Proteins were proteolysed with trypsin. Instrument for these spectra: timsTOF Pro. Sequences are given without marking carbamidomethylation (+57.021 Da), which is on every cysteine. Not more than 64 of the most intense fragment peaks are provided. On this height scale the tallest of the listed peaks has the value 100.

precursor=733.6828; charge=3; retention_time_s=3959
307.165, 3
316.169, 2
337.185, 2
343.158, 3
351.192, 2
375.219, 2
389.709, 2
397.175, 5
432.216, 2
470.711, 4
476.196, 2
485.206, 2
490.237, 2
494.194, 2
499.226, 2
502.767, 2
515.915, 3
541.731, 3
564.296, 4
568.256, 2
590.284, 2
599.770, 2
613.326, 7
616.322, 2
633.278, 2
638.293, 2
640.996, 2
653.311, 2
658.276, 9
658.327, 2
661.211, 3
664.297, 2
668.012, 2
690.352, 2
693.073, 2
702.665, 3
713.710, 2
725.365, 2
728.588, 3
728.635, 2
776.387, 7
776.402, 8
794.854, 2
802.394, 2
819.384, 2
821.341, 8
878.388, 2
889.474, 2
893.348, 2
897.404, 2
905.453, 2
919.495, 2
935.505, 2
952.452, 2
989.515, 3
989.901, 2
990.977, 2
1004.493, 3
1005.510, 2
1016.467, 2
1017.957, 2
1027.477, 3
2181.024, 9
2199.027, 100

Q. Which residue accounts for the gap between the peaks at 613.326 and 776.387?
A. The gap comes to 163.061. The residue that fits is tyrosine (Y), residue mass 163.063.

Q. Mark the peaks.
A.
- 375.219: y3 +IDK
- 613.326: y5 +HT
- 307.165: y5^2
- 776.387: y6 +Y
- 889.474: y7 +L
- 1004.493: y8 +D
- 616.322: y10^2 +NL
- 658.276: b7
- 821.341: b8 +Y
- 541.731: b10^2 +FN
- 397.175: b5-H2O
- 476.196: b9-NH3^2
- 1017.957: b18-H2O^2
- 2199.027: parent

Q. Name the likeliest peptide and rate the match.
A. GGDKGQDYFNLDLYHTIDK 99%

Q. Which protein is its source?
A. Translocation and assembly module TamB C-terminal domain-containing protein (SAMN05444388_10262, A0A1M5IEC4), residues 722 to 740.